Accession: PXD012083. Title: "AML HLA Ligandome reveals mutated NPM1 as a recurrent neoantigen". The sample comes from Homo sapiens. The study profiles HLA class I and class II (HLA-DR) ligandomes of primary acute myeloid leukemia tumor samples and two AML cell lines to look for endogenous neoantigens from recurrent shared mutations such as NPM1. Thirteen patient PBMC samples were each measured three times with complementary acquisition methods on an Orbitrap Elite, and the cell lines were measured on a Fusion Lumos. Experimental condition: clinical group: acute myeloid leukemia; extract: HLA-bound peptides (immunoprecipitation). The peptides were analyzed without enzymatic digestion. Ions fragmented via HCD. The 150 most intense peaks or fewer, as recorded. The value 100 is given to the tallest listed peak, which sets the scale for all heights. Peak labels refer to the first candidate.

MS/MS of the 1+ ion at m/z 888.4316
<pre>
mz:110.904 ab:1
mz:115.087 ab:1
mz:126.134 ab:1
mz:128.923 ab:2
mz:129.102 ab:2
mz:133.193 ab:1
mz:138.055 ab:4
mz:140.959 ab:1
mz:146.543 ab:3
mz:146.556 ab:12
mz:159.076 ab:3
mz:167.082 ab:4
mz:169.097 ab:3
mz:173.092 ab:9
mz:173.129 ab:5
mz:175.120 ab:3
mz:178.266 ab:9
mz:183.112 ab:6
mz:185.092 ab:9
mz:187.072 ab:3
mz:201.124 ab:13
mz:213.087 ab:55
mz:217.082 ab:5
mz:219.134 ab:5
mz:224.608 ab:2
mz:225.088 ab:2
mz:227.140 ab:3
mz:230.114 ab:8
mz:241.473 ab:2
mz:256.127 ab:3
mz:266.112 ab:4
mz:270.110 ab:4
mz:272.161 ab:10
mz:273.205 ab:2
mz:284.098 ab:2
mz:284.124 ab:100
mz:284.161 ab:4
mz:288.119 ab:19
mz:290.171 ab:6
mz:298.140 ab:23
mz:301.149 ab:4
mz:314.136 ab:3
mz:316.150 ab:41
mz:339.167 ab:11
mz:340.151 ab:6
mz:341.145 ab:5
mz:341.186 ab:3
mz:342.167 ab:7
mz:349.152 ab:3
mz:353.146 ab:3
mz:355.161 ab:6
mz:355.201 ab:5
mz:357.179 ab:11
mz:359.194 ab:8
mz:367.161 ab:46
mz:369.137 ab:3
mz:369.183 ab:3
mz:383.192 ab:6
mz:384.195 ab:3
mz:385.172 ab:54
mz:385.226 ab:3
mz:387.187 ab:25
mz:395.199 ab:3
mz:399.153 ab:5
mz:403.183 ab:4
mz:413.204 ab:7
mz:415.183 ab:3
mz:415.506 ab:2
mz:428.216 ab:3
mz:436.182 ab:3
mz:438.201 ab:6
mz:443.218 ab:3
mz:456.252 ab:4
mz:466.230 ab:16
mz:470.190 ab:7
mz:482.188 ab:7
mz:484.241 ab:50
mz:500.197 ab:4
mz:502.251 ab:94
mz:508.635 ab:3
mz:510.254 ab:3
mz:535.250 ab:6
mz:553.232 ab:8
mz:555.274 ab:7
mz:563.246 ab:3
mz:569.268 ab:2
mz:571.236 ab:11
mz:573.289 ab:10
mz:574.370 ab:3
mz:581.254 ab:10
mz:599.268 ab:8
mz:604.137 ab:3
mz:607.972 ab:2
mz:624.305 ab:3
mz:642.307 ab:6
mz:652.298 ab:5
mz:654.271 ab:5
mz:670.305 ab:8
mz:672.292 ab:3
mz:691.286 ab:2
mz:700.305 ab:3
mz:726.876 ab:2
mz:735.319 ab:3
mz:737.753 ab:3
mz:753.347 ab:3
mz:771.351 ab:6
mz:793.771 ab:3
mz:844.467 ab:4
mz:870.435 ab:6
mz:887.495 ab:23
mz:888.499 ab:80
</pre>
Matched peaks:
ion	m/z
y2+	219.134
y3+	290.171
y5+	502.251
y6+	573.289
b2+	201.124
b3+	316.150
b4+	387.187
b5+	484.241
b6+	599.268
b7+	670.305
b8+	771.351
y3-H2O+	272.161
y6-H2O+	555.274
b5-H2O+	466.230
b6-H2O+	581.254
b7-H2O+	652.298
b8-H2O+	753.347
a2+	173.129
a4+	359.194
a7+	642.307
internal TDA-H2O	270.110
internal DAP	284.124
internal TDA	288.119
internal APDA	355.161
internal TDAP	385.172
internal DAPD	399.153
Peptide: VTDAPDATV, probability 0.99
Calculated monoisotopic mass: 887.4236 Da
Precursor error: +0.8 ppm
Bond coverage: 7 of 8
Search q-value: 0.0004
Order taken from the database: V1-T2